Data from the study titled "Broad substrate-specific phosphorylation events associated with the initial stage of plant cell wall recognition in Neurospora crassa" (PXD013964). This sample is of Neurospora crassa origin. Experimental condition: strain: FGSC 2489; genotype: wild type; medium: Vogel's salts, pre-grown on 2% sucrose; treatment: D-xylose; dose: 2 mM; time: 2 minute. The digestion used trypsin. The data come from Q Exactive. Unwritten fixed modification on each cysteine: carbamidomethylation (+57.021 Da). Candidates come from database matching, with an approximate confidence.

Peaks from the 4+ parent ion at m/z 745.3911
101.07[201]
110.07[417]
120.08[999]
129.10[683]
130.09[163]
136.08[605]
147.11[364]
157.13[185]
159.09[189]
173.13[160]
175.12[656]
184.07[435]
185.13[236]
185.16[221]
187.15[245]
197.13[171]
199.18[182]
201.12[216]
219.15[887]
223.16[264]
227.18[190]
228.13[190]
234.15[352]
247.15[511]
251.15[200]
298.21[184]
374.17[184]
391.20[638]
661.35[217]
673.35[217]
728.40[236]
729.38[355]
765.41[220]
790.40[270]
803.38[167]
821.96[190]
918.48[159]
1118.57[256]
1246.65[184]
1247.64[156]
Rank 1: VFVDDKESMATILAIVQAEKEGQIESK [fairly confident, 90%]
Modifications: none; Molecular formula: C130H216N32O45S; Calculated mass: 2977.5318 Da; Share of listed intensity explained: 47%; Cleavages seen: 10 of 26; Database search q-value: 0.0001; Protein match: 60S ribosomal subunit assembly/export protein loc-1 (loc-1, Q9HEG2); Order not fixed by the main ion series: V1-F2, V3-I12, A14-I15, V16-Q17, A18-E19, G22-E25
Identified fragments: 147.11 (y1), 234.15 (y2), 661.35 (y6), 790.40 (y7), 918.48 (y8), 1118.57 (y10), 673.35 (y12²⁺), 765.41 (y14²⁺), 821.96 (y15²⁺), 247.15 (b2), 129.10 (y1-H2O), 130.09 (y1-NH3), 219.15 (a2), 298.21 (internal-ILA), 101.07 (imm Q), 120.08 (imm F)